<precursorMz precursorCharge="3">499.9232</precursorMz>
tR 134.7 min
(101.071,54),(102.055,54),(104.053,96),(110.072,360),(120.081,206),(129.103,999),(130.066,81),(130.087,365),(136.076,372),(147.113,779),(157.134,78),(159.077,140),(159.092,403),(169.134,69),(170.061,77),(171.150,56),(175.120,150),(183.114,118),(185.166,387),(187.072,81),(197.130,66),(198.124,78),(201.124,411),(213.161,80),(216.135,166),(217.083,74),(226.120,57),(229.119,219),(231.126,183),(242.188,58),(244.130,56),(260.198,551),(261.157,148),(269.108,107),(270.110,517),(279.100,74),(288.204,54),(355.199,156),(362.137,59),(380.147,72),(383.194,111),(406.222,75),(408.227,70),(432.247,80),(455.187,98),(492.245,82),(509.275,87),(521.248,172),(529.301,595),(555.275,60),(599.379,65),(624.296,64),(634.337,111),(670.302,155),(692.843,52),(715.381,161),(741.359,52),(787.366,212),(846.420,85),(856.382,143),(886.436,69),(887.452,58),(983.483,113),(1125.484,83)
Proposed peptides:
1. LDASKHMWPGDIK: 50%
2. IDASKHMWPGDIK: 50%
The I/L forms fit the peaks equally well.
Measured neutral mass: 1496.748 Da
Peak labels for the leading candidate: 104.053 [imm M], 110.072 [imm H], 129.103 [y1-H2O], 130.087 [y1-NH3], 147.113 [y1], 159.077 [AS internal], 159.092 [imm W], 187.072 [DA internal], 198.124 [SK-H2O internal], 201.124 [a2], 216.135 [SK internal], 229.119 [b2], 242.188 [y2-H2O], 260.198 [y2], 269.108 [HM internal], 270.110 [PGD internal], 383.194 [b7-H2O++], 432.247 [y4], 455.187 [HMW internal], 492.245 [y8++], 529.301 [y5], 634.337 [b6-H2O], 692.843 [y12++], 715.381 [y6], 846.420 [y7], 983.483 [y8]

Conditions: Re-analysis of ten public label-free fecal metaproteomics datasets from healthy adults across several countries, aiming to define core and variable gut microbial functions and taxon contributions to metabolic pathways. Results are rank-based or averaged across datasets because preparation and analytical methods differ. Protease for the digest: trypsin. Fragmentation by HCD; spectra measured on orbitrap.